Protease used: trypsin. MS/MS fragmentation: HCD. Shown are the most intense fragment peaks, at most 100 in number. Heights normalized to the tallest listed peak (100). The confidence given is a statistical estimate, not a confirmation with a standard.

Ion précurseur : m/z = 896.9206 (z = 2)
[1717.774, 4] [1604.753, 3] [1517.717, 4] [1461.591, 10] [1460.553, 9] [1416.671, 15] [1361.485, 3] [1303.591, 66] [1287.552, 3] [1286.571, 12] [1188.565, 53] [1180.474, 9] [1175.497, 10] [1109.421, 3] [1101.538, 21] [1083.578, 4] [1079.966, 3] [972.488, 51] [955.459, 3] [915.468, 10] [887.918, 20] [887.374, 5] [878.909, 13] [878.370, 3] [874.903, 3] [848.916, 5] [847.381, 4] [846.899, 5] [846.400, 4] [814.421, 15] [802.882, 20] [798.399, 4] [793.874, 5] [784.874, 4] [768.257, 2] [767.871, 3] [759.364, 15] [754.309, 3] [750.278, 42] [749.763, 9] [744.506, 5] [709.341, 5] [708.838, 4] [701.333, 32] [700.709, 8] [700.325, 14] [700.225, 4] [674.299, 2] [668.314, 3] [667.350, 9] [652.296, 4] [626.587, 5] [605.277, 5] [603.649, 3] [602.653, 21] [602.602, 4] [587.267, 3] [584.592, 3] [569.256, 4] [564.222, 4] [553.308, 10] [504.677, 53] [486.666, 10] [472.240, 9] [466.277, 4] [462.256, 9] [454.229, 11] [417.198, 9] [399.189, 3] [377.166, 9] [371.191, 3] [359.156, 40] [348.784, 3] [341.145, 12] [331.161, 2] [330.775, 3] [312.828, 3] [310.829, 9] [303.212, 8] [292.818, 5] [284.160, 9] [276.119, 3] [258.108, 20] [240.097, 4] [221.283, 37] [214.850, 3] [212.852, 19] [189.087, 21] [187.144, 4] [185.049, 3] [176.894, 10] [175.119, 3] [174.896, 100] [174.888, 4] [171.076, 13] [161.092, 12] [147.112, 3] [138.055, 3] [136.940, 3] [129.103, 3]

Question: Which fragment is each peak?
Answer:
147.11  y1+
303.21  y2+
466.28  y3+
553.31  y4+
667.35  y5+
814.42  y6+
915.47  y7+
972.49  y8+
1101.54  y9+
1188.57  y10+
1303.59  y11+
652.30  y11++
1416.67  y12+
708.84  y12++
1517.72  y13+
759.36  y13++
1604.75  y14+
802.88  y14++
846.40  y15++
189.09  b2+
276.12  b3+
377.17  b4+
605.28  b6+
878.37  b9+
129.10  y1-H2O+
955.46  y8-NH3+
1286.57  y11-NH3+
700.33  y12-NH3++
793.87  y14-H2O++
171.08  b2-H2O+
258.11  b3-H2O+
359.16  b4-H2O+
472.24  b5-H2O+
587.27  b6-H2O+
674.30  b7-H2O+
161.09  a2+
887.92  precursor-H2O++
417.20  int. STLD
709.34  y12++ 13C
846.90  y15++ 13C

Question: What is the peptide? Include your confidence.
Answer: TSSTLDSEGTFNSYRK
Probability: 99%